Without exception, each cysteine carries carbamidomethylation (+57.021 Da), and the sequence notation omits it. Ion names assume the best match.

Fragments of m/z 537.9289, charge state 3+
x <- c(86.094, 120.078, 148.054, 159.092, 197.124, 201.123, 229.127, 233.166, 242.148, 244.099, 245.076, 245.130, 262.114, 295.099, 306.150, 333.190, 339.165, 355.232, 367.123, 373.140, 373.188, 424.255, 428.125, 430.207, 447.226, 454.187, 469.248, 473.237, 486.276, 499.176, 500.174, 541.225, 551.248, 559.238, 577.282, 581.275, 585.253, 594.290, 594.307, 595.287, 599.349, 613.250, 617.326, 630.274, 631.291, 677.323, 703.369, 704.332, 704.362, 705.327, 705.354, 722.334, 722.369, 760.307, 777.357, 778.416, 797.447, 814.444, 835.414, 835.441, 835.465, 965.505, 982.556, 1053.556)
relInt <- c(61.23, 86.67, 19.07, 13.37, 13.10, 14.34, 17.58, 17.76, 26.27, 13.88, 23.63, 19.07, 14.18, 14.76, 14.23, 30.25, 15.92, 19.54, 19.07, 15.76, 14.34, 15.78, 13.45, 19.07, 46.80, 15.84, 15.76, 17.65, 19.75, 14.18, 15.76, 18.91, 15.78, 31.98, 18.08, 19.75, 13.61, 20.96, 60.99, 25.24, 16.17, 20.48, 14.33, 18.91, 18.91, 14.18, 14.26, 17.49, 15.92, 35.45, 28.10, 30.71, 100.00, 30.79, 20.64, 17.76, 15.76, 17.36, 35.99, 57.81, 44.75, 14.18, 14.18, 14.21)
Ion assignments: imm. L/I = 86.09 | imm. F = 120.08 | imm. W = 159.09 | a2+ = 201.12 | internal DE = 245.08 | y2+ = 333.19 | y3-NH3+ = 430.21 | b4-H2O+ = 454.19 | b5-H2O+ = 541.23 | b5+ = 559.24 | y4-NH3+ = 577.28 | y4+ = 594.31 | b6-NH3+ = 613.25 | b6+ = 630.27 | y5-NH3+ = 705.33 | y5+ = 722.37 | b7-NH3+ = 760.31 | b7+ = 777.36 | y6+ = 835.44 | y7-NH3+ = 965.51 | y8+ = 1053.56
Ranked matches:
1. LDENSAFLQFNWK - 99%
Mods: none; Precursor error: -5.0 ppm; Backbone bonds with an ion: 6 of 12; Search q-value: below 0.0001; Source protein: Spectrin alpha chain, non-erythrocytic 1 (SPTAN1, Q13813); Location: 1972-1984; Neutral mass: 1610.765 Da

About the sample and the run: Sample: Homo sapiens. Deep one-shot shotgun proteome profiling of an adult human dermal fibroblast cell line using a two-meter monolithic silica C18 capillary column without prefractionation. Triplicate measurements were merged to build a customised protein database for a project on iPS cells. Peptides were produced with trypsin as the protease. Instrument for these spectra: TripleTOF 5600.